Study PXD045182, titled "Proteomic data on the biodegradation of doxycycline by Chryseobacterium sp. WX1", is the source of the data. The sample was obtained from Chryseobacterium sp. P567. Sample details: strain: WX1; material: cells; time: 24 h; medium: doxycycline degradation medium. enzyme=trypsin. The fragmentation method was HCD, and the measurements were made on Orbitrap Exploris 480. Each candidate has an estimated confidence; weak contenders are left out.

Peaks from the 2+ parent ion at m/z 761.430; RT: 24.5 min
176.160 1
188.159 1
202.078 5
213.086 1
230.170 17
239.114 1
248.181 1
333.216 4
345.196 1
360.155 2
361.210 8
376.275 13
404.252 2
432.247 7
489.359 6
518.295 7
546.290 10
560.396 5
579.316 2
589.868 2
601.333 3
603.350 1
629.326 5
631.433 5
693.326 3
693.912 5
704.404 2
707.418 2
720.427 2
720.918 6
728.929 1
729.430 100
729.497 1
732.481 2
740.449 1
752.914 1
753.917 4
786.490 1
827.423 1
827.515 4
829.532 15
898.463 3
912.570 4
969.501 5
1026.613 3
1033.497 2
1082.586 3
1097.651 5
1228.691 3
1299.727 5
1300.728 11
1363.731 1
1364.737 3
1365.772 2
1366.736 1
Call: (tmt)-MANM(ox)PTAAIK(tmt) (very strong)
Formula: C60[13C]8H118N14[15N]2O18S2; Calculated monoisotopic mass: 1520.8461 Da; Share of listed intensity explained: 75%; Bonds covered: 9 of 9; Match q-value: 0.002; Residues whose order the peaks leave open: none
Fragment annotation:
230.170,whole tag
333.216,a1
361.210,b1
376.275,y1
404.252,a2
432.247,b2
489.359,y2
518.295,a3
546.290,b3
560.396,y3
629.326,b4-CH4SO
631.433,y4
693.326,b4
729.430,precursor-CH4SO(2+)
732.481,y5
752.914,precursor-NH3(2+)
827.423,b6-CH4SO
829.532,y6
898.463,b7-CH4SO
912.570,y7-CH4SO
969.501,b8-CH4SO
1026.613,y8-CH4SO
1033.497,b8
1082.586,b9-CH4SO
1097.651,y9-CH4SO